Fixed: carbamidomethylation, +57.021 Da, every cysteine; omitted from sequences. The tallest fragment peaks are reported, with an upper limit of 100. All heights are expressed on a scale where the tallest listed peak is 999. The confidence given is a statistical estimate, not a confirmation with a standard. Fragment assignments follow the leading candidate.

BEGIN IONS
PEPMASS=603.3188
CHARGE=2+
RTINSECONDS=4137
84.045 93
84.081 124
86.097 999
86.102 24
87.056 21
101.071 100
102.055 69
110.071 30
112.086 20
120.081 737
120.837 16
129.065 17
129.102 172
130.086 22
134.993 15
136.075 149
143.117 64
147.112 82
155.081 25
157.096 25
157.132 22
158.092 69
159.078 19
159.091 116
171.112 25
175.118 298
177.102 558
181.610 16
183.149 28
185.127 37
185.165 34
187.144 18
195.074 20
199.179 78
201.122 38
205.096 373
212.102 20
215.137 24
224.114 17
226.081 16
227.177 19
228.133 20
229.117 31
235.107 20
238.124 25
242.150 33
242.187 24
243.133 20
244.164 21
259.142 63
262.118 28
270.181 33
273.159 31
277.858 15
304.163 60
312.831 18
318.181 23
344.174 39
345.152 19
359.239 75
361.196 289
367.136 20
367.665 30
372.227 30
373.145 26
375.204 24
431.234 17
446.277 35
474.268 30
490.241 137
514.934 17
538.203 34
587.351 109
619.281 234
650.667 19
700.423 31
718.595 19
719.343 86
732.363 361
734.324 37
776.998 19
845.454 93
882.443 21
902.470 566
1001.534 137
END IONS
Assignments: 175.118: y1 +R; 361.196: y2 +W; 490.241: y3 +E; 619.281: y4 +E; 732.363: y5 +L; 845.454: y6 +L; 902.470: y7 +G; 1001.534: y8 +V; 205.096: b2 +GF; 304.163: b3 +V; 474.268: b5 +GL; 587.351: b6 +L; 158.092: y1-NH3; 344.174: y2-NH3; 177.102: a2; 446.277: a5; 129.102: int(VG-CO); 143.117: int(GL-CO); 157.096: int(VG); 171.112: int(GL); 215.137: int(LE-CO); 243.133: int(LE); 270.181: int(VGL); 84.045: immonium E-H2O; 86.097: immonium L/I; 102.055: immonium E; 112.086: immonium R-NH3; 120.081: immonium F; 159.091: immonium W
Assignment: GFVGLLEEWR [99%]
Mods: none
Theoretical neutral mass: 1204.6241 Da
Explained intensity: 75%
Bond coverage: 8 of 9

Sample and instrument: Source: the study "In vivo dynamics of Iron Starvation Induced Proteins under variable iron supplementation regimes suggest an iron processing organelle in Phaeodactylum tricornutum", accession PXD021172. Taxon: Phaeodactylum tricornutum. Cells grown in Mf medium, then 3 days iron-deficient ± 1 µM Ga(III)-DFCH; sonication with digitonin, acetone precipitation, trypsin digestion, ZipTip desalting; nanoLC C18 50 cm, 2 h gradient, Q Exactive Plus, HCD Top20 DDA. Recorded for this sample: material: cells. Peptides were generated by digestion with trypsin. MS instrument: Q Exactive Plus.